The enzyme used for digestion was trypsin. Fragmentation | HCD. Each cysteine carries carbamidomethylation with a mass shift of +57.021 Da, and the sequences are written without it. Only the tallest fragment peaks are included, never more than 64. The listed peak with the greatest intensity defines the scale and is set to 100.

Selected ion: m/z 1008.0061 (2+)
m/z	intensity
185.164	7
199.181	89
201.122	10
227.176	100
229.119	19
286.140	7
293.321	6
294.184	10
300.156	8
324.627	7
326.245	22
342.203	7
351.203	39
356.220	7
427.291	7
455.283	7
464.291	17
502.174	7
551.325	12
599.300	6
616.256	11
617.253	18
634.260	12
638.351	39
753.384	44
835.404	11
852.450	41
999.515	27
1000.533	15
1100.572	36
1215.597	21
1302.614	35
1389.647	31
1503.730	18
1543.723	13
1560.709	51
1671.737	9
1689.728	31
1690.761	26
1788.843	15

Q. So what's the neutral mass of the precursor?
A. 2013.998 Da, found by subtracting 1.00728 from the m/z and multiplying the difference by 2.

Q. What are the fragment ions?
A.
  199.18 a2
  201.12 int SI
  227.18 b2
  229.12 int VE
  286.14 int VEG
  294.18 y2
  326.25 b3
  342.20 int LVE
  351.20 y3
  427.29 a4
  455.28 b4
  464.29 y4
  551.33 y5
  599.30 y11-H2O 2+
  638.35 y6
  753.38 y7
  835.40 y8-NH3
  852.45 y8
  999.52 y9
  1100.57 y10
  1215.60 y11
  1302.61 y12
  1389.65 y13
  1560.71 y15
  1671.74 y16-H2O
  1689.73 y16
  1788.84 y17

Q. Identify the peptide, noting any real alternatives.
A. LLVEGNSSDTFVDSSIGFK (almost certain)

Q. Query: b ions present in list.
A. b2, b3 and b4.

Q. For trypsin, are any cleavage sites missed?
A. There are none.

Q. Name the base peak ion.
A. m/z 227.176 is labelled b2, which refers to the first 2 residues (LL), charge 1+.

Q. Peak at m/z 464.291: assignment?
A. The ion y4 gives the peak at m/z 464.291; it corresponds to the last 4 residues (IGFK), charge 1+.